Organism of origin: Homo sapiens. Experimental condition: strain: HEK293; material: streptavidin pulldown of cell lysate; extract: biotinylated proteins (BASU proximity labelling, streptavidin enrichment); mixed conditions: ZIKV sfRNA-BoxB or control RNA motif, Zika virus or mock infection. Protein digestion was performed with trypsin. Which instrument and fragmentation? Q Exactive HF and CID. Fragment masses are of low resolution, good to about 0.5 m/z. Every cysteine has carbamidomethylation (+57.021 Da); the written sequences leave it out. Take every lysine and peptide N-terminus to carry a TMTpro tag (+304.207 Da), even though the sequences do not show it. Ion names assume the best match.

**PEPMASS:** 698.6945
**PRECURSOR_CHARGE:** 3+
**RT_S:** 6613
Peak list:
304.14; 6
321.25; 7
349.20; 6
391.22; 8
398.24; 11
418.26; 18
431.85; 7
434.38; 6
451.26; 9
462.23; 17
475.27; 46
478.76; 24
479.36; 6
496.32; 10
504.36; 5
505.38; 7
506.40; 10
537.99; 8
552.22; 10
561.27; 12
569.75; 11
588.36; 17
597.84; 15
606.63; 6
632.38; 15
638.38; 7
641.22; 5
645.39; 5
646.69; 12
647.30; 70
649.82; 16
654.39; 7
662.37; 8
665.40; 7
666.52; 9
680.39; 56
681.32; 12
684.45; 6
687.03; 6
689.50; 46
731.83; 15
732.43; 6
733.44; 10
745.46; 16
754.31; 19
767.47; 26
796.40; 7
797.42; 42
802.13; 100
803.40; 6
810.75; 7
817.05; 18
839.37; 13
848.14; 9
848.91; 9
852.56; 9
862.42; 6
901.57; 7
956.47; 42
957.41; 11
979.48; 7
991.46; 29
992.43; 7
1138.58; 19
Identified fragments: y2+ +ER (304.14) | y3+ +S (391.22) | y4+ +A (462.23) | y5+ +V (561.27) | y6+ +A (632.38) | y7+ +L (745.46) | y9+ +PN (956.47) | y9++ (478.76) | y10++ +F (552.22) | y15++ (839.37) | b1+ +I (418.26) | b3+ +ED (662.37) | b4+ +A (733.44) | b5+ +E (862.42) | b6+ +E (991.46) | b7+ +F (1138.58) | b10++ +PNL (731.83) | b11++ +A (767.47) | b12++ +V (817.05) | b13++ +A (852.56) | b9-H2O++ (666.52) | y9+ M+1 (957.41) | b6+ M+1 (992.43)
Proposed peptides:
- IEDAEEFPNLAVASER [0.99]
Modified residues: only the fixed ones
Elemental formula: C85[13C]7H145N21[15N]2O32
Precursor error: +0.7 ppm
From protein: Selenocysteine insertion sequence-binding protein 2 (SECISBP2, Q96T21)
Position in protein: 403-418
Taxon: Homo sapiens
Measured neutral mass: 2093.062 Da
Order taken from the database: E2-D3, P8-N9, E15-R16